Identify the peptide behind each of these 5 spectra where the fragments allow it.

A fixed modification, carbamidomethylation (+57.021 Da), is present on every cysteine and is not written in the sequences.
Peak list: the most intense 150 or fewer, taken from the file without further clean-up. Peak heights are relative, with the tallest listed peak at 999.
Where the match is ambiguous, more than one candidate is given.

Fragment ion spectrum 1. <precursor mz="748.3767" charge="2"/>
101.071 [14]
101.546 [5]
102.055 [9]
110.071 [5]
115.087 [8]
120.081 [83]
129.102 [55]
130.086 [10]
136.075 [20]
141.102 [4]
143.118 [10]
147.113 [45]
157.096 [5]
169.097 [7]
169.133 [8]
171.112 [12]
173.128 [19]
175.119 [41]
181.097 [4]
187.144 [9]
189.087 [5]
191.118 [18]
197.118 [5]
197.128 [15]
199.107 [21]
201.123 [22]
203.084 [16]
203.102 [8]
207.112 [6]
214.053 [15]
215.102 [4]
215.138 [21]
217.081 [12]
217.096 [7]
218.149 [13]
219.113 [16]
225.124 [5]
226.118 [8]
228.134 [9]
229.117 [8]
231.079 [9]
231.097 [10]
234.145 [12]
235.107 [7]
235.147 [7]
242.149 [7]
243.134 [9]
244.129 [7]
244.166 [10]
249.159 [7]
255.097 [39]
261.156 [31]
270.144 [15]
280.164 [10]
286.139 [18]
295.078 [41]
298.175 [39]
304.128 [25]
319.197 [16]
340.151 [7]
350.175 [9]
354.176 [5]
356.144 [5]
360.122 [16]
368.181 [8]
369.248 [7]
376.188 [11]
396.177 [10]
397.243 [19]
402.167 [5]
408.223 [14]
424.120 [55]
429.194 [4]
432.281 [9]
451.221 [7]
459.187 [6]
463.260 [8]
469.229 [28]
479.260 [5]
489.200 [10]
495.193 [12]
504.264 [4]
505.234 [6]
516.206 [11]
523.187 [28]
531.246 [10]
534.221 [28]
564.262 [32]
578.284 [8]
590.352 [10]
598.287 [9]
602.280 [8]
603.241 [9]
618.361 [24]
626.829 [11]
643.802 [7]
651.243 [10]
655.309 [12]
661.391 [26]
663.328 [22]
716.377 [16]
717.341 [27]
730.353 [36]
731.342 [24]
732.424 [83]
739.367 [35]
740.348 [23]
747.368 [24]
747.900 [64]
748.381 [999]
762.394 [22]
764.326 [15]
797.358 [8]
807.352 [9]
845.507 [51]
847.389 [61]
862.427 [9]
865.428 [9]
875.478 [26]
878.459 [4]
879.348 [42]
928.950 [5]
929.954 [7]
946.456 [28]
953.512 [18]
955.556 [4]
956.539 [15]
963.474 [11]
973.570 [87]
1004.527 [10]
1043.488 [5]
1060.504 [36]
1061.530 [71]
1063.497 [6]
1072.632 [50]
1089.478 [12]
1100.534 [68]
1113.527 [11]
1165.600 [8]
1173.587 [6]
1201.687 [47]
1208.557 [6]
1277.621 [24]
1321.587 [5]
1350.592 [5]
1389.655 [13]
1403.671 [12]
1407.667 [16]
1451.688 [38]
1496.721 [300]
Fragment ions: 147.113: y1 +K; 218.149: y2 +A; 319.197: y3 +T; 432.281: y4 +L; 590.352: y6 +GT; 661.391: y7 +A; 732.424: y8 +A; 845.507: y9 +I; 973.570: y10 +Q; 129.102: y1-H2O; 130.086: y1-NH3; 201.123: y2-NH3; 955.556: y10-H2O; 956.539: y10-NH3; 747.368: precursor++; 101.071: imm Q; 102.055: imm E
Proposed peptide: MMEEQIAAGTLTAK as its M+2 isotope, highly likely, 90%
Protein: Pre-mRNA-processing protein 40A isoform X1 (LOC107826429, A0AC58RYF3)

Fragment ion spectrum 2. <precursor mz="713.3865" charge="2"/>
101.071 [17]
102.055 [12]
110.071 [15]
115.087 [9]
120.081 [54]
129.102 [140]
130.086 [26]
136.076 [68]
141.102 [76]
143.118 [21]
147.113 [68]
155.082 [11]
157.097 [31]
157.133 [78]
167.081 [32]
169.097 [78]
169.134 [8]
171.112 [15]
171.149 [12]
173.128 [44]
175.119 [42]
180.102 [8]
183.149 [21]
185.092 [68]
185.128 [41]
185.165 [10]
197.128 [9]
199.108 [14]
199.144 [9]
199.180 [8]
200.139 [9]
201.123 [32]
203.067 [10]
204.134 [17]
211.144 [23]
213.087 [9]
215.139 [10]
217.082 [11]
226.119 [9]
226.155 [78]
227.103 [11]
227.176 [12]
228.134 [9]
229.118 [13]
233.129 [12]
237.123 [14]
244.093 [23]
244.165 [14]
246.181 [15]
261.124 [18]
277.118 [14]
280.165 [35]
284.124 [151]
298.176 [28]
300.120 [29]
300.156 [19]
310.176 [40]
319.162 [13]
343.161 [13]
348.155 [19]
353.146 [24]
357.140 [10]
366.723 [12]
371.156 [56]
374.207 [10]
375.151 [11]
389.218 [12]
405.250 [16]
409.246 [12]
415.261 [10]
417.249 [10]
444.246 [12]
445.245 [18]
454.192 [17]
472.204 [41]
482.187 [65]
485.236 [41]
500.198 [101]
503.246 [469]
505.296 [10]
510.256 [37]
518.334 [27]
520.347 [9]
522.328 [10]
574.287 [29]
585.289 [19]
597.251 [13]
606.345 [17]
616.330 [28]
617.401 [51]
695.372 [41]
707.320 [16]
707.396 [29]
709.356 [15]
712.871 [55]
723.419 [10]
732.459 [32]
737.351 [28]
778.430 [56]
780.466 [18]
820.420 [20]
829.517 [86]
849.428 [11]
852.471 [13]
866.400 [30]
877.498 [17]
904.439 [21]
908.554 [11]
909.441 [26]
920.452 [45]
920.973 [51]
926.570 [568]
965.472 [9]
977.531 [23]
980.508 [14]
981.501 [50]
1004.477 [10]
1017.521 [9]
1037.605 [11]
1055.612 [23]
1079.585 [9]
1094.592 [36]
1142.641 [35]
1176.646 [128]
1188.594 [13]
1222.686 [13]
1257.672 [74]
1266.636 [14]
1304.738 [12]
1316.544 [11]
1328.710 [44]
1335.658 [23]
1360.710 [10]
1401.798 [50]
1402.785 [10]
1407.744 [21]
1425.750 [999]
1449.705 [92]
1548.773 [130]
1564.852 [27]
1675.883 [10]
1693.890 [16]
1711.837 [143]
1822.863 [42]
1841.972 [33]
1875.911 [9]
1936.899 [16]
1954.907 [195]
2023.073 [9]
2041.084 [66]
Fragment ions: 147.113: y1 +K; 310.176: y2 +Y; 409.246: y3 +V; 522.328: y4 +L; 732.459: y6 +PL; 829.517: y7 +P; 415.261: y7++; 926.570: y8 +P; 1055.612: y9 +E; 1142.641: y10 +S; 1257.672: y11 +D; 1328.710: y12 +A; 169.097: b2 +PA; 284.124: b3 +D; 371.156: b4 +S; 500.198: b5 +E; 597.251: b6 +P; 904.439: b9 +PPL; 1017.521: b10 +L; 129.102: y1-H2O; 130.086: y1-NH3; 505.296: y4-NH3; 1037.605: y9-H2O; 353.146: b4-H2O; 482.187: b5-H2O; 141.102: a2; 343.161: a4; 472.204: a5; 405.250: int PPPL; 518.334: int PPPLL; 520.347: int PPLLV; 617.401: int PPPLLV; 102.055: imm E; 136.076: imm Y
Proposed peptide: PADSEPPPLLVYK, almost certain, 99%

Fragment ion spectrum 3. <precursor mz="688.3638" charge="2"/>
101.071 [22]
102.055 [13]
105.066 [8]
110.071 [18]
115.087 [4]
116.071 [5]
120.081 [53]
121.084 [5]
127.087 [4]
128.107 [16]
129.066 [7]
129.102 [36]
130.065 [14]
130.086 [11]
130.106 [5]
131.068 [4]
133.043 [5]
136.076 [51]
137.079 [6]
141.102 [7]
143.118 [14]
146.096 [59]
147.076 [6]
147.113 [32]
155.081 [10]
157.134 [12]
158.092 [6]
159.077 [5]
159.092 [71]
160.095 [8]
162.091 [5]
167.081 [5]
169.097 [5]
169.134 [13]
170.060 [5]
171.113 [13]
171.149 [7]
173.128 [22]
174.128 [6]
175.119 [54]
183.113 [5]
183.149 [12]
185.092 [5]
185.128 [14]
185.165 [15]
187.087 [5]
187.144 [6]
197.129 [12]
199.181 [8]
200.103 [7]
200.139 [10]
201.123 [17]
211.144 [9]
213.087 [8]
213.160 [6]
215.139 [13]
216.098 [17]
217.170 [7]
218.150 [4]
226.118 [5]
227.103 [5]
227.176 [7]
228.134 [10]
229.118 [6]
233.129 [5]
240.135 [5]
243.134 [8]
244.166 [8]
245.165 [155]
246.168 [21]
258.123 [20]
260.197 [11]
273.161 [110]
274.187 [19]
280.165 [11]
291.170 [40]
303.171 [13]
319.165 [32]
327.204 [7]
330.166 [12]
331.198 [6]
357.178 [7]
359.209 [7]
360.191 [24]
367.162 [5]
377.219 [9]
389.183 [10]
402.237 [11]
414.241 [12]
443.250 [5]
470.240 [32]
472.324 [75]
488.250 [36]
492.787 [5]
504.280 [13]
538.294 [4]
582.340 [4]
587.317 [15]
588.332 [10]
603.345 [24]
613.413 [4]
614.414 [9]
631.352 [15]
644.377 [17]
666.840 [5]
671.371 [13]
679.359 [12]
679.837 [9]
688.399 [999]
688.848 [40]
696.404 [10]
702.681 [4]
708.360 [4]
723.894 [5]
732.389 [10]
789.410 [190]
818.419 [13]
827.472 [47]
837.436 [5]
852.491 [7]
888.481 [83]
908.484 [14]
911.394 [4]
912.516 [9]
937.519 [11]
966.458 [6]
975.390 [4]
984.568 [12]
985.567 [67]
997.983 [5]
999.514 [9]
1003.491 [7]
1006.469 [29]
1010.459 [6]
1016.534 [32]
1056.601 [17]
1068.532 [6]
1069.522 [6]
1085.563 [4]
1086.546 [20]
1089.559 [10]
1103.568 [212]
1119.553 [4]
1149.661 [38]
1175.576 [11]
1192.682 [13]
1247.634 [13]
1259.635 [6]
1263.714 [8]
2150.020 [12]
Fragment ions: 175.119: y1 +R; 274.187: y2 +V; 504.280: y4 +TE; 603.345: y5 +V; 732.389: y6 +E; 789.410: y7 +G; 888.481: y8 +V; 1016.534: y9 +Q; 1103.568: y10 +S; 273.161: b2 +(+26)-VF; 360.191: b3 +S; 488.250: b4 +Q; 587.317: b5 +V; 158.092: y1-NH3; 999.514: y9-NH3; 1085.563: y10-H2O; 1086.546: y10-NH3; 470.240: b4-H2O; 245.165: a2; 679.359: precursor-H2O++; 173.128: int VT-CO; 183.113: int VT-H2O; 200.139: int QV-CO; 201.123: int VT; 216.098: int SQ; 228.134: int QV; 229.118: int EV; 330.166: int EVT; 101.071: imm Q; 102.055: imm E; 120.081: imm F; 121.084: imm F 13C; 246.168: a2 13C
Proposed peptide: (+26)-VFSQVGEVTEVR, more likely than not, 80%

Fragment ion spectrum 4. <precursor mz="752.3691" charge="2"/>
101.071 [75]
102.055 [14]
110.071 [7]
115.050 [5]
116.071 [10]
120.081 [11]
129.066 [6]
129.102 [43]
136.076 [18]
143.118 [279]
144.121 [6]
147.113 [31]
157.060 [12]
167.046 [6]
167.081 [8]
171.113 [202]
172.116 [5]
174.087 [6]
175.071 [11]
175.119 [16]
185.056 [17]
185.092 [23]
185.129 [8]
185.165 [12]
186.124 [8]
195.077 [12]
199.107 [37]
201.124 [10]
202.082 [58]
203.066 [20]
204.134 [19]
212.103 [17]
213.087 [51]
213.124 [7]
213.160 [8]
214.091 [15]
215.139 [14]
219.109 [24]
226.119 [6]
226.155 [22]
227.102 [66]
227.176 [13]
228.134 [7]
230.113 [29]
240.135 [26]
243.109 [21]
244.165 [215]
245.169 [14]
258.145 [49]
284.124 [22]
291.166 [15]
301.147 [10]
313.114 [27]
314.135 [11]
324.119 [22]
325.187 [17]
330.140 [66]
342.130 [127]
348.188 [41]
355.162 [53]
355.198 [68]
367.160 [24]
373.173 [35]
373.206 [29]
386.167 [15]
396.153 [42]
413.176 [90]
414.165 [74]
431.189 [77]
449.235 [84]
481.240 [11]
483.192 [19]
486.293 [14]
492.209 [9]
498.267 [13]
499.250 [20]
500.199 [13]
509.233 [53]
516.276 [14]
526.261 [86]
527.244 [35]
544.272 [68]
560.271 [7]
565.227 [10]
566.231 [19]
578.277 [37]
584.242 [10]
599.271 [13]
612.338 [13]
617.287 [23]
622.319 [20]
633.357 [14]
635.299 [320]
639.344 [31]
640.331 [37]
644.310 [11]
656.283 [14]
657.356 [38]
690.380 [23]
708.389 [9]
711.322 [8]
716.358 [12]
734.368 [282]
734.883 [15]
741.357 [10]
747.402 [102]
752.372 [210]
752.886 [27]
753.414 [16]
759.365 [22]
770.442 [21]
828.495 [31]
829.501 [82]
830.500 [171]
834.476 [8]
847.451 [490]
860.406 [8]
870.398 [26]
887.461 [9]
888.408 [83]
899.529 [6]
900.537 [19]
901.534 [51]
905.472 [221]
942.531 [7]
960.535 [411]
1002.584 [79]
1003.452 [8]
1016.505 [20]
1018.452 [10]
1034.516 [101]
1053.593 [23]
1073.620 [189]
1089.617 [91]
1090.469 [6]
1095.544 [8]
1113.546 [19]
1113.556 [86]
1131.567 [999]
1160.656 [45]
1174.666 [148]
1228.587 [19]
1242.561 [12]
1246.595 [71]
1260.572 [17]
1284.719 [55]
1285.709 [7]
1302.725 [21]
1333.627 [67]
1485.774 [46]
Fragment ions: 147.113: y1 +K; 244.165: y2 +P; 373.206: y3 +E; 486.293: y4 +I; 633.357: y5 +F; 690.380: y6 +G; 747.402: y7 +G; 905.472: y9 +GT; 1034.516: y10 +E; 1131.567: y11 +P; 1246.595: y12 +D; 1333.627: y13 +S; 171.113: b2 +GL; 258.145: b3 +S; 373.173: b4 +D; 599.271: b6 +PE; 656.283: b7 +G; 1018.452: b11; 1260.572: b13 +IE; 129.102: y1-H2O; 226.155: y2-H2O; 355.198: y3-H2O; 887.461: y9-H2O; 1016.505: y10-H2O; 1113.556: y11-H2O; 1228.587: y12-H2O; 240.135: b3-H2O; 355.162: b4-H2O; 1242.561: b13-H2O; 143.118: a2; 752.372: precursor++; 284.124: int PEG; 324.119: int DPE-H2O; 342.130: int DPE; 102.055: imm E; 120.081: imm F; 144.121: a2 13C; 172.116: b2 13C; 245.169: y2 13C
Proposed peptide: GLSDPEGTGGFIEPK, almost certain, 99%

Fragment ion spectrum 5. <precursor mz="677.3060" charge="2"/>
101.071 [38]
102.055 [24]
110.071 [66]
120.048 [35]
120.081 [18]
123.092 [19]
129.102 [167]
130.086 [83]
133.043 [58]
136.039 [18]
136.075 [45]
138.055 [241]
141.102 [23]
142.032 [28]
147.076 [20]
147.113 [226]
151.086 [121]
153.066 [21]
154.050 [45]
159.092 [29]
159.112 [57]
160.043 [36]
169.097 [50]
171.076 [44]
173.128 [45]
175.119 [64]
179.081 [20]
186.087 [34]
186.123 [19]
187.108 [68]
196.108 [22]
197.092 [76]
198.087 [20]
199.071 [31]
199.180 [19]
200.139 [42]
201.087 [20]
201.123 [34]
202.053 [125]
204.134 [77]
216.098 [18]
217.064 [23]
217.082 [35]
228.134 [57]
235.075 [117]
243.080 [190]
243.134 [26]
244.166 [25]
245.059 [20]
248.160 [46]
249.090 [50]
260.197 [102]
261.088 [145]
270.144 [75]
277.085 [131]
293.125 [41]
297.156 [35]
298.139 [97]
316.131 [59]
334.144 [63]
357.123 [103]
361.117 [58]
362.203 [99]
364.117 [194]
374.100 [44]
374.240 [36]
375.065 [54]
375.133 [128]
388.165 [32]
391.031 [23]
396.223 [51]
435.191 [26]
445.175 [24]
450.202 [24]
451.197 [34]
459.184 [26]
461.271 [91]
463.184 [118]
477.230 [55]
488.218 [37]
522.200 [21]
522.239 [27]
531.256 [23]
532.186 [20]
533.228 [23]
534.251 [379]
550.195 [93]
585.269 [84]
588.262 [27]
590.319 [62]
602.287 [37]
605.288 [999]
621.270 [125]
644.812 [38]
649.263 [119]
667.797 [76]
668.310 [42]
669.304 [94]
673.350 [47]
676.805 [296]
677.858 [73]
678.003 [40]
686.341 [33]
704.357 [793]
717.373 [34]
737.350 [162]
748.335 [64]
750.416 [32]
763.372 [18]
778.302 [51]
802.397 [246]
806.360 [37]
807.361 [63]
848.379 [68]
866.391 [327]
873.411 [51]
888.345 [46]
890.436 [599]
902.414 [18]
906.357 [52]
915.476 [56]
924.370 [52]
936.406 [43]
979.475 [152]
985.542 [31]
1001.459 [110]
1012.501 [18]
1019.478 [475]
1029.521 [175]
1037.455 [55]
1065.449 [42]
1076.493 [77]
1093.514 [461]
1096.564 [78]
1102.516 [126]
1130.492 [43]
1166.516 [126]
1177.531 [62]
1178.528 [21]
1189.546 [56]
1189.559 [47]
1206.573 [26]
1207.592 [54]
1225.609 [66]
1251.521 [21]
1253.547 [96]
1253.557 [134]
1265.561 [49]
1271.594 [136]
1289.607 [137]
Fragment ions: 147.113: y1 +K; 248.160: y2 +T; 362.203: y3 +N; 477.230: y4 +D; 534.251: y5 +G; 605.288: y6 +A; 704.357: y7 +V; 890.436: y8 +W; 1019.478: y9 +E; 1166.516: y10 +M(ox); 1253.547: y11 +S; 187.108: b2 +VS; 334.144: b3 +M(ox); 463.184: b4 +E; 649.263: b5 +W; 748.335: b6 +V; 129.102: y1-H2O; 130.086: y1-NH3; 588.262: y6-NH3; 686.341: y7-H2O; 873.411: y8-NH3; 1001.459: y9-H2O; 1102.516: y10-CH4SO; 1189.546: y11-CH4SO; 169.097: b2-H2O; 270.144: b3-CH4SO; 316.131: b3-H2O; 445.175: b4-H2O; 585.269: b5-CH4SO; 159.112: a2; 435.191: a4; 621.270: a5; 644.812: precursor-CH4SO++; 198.087: int NT-H2O; 216.098: int NT; 217.064: int SM(ox)-H2O; 228.134: int VAG; 235.075: int SM(ox); 249.090: int M(ox)E-CO; 277.085: int M(ox)E; 364.117: int SM(ox)E; 550.195: int SM(ox)EW; 102.055: imm E; 159.092: imm W
Proposed peptide: VSM(ox)EWVAGDNTK as its M+1 isotope, highly likely, 90%

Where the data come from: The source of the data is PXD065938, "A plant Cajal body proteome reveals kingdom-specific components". Source organism: Nicotiana benthamiana. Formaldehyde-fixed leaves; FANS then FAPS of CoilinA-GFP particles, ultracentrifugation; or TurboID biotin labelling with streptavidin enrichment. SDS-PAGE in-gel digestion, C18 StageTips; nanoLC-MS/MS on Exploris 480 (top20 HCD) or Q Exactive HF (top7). Enzymatic digestion was performed using trypsin. These are deconvoluted peaks, so an ion of higher charge, the precursor included, can appear at its 1+ m/z.